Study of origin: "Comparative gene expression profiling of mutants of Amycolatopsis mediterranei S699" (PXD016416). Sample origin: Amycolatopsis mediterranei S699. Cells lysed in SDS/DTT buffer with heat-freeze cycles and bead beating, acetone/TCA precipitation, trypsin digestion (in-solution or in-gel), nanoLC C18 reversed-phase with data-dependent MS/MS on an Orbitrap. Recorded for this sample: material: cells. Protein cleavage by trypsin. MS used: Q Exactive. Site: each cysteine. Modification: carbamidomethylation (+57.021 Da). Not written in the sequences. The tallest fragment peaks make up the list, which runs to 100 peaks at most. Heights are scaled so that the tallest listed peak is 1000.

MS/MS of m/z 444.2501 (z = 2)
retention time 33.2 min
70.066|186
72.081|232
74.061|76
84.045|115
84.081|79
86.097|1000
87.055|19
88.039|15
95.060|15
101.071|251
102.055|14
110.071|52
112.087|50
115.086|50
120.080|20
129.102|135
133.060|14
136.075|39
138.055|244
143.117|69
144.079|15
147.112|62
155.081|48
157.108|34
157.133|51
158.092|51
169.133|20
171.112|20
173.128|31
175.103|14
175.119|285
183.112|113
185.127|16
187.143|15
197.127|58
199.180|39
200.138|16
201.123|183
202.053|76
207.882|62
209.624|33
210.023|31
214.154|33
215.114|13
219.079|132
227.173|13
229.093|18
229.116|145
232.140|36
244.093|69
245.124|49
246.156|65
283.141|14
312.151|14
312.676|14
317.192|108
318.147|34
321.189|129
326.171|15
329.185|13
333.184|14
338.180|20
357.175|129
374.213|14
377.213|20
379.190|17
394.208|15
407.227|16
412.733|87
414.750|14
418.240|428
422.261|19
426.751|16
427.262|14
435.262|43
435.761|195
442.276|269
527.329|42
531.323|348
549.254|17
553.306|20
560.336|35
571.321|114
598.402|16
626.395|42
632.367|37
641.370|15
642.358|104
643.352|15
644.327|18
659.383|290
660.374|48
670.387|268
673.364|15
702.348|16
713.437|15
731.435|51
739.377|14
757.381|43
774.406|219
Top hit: LDQLTAAR
Match probability: 99%
Alternatives: none close
PTMs: none | Matched intensity: 51% | Measured neutral mass: 886.486 Da | Stretches of unproven order: none
Peaks accounted for:
- imm. T, 74.061
- imm. Q-NH3, 84.045
- imm. L/I, 86.097
- imm. D, 88.039
- imm. Q, 101.071
- imm. R-NH3, 112.087
- y1-H2O, 157.108
- y1-NH3, 158.092
- y1, 175.119
- a2, 201.123
- y4²⁺, 209.624
- b2, 229.116
- int(DQ), 244.093
- y2, 246.156
- y3, 317.192
- y6-H2O²⁺, 321.189
- a3, 329.185
- b3, 357.175
- y7-NH3²⁺, 379.190
- y4, 418.240
- y5, 531.323
- y6-H2O, 641.370
- y6, 659.383
- y7-NH3, 757.381
- y7, 774.406
Probable second peptide in the scan: RVTGIVSR [z=2] - b5 527.329, b6 626.395, y6 632.367, y7 731.435